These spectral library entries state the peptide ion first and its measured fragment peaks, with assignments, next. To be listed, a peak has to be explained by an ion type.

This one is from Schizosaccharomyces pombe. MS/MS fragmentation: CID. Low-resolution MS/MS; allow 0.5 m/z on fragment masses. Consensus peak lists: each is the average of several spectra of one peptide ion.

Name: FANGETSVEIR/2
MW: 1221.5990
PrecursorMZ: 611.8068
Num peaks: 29
191.2 25 a2
219.1 45 b2
288.2 121 y2
417.2 191 y3
445.8 74 y8++
493.7 111 y9-H2O++
501.2 37 b5-H2O
503.1 95 y9++
516.4 87 y4
519.2 66 b5
603.1 999 p-H2O++
690.2 26 b7-NH3
704.4 485 y6
705.4 94 y6 isotope
788.3 50 b8-H2O
833.4 114 y7
834.5 27 y7 isotope
872.4 29 y8-H2O
890.5 200 y8
891.4 49 y8 isotope
917.4 38 b9-H2O
918.4 40 b9-NH3
935.4 39 b9
987.5 34 y9-NH3
1004.4 226 y9
1005.6 64 y9 isotope
1030.4 26 b10-H2O
1031.5 32 b10-NH3
1048.5 26 b10
Confidence: 99%

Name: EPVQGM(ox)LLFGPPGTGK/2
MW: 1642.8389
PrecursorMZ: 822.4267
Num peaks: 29
436.2 29 b4-H2O
459.3 45 y5
493.2 83 b5-H2O
556.4 518 y6
557.4 57 y6 isotope
613.3 999 y7
614.4 117 y7 isotope
640.3 293 b6-H2O
659.8 130 y13++
709.5 66 y14++
753.3 413 b7-H2O
760.4 615 y8
761.5 114 y8 isotope
813.6 62 p-H2O++
866.4 584 b8-H2O
873.5 210 y9
874.6 54 y9 isotope
884.4 32 b8
986.5 125 y10
1013.4 347 b9-H2O
1014.4 121 b9-H2O isotope
1031.5 81 b9
1032.6 29 b9 isotope
1070.5 206 b10-H2O
1088.4 72 b10
1133.6 49 y11
1190.6 167 y12
1191.6 55 y12 isotope
1422.6 33 b14-H2O
Confidence: 99%

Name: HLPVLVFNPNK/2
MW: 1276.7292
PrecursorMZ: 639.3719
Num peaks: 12
223.2 61 a2
251.2 261 b2
472.3 21 y4
571.0 35 y10++
619.4 33 y5
630.3 123 p-H2O++
659.3 27 b6
718.4 22 y6
806.3 30 b7
920.4 26 b8
1027.5 999 y9
1028.6 425 y9 isotope
Confidence: 99%

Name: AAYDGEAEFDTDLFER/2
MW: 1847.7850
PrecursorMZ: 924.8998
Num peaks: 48
421.3 56 b4
451.3 213 y3
564.3 212 y4
565.3 63 y4 isotope
589.3 65 b6-H2O
607.4 114 b6
660.2 75 b7-H2O
678.2 102 b7
679.3 212 y5
680.3 74 y5 isotope
772.4 102 y13++
780.5 329 y6
781.5 72 y6 isotope
789.3 160 b8-H2O
807.3 246 b8
808.3 87 b8 isotope
845.0 149 y14-H2O++
853.9 409 y14++
877.5 65 y7-H2O
895.4 686 y7
896.5 168 y7 isotope
954.3 123 b9
1042.4 999 y8
1043.5 327 y8 isotope
1069.3 142 b10
1152.4 52 b11-H2O
1154.4 68 y9-NH3
1170.5 83 b11
1171.4 585 y9
1172.6 270 y9 isotope
1242.6 777 y10
1243.7 262 y10 isotope
1285.4 85 b12
1286.4 61 b12 isotope
1371.7 102 y11
1372.6 64 y11 isotope
1380.4 74 b13-H2O
1398.4 162 b13
1399.3 93 b13 isotope
1428.6 222 y12
1429.5 149 y12 isotope
1527.6 77 b14-H2O
1543.6 111 y13
1544.6 82 y13 isotope
1545.7 89 b14
1546.6 66 b14 isotope
1656.8 59 b15-H2O
1674.8 98 b15
Confidence: 99%

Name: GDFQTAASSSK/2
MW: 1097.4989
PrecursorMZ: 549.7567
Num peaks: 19
234.2 41 y2
320.2 42 b3
321.2 130 y3
408.3 227 y4
454.8 141 y9-H2O++
463.9 127 y9++
479.2 228 y5
480.2 38 y5 isotope
541.1 999 p-H2O++
602.2 54 b6-H2O
620.3 60 b6
651.4 298 y7
652.3 26 y7 isotope
691.3 128 b7
692.4 31 b7 isotope
778.3 72 b8
779.4 118 y8
780.4 44 y8 isotope
848.4 24 b9-NH3
Confidence: 99%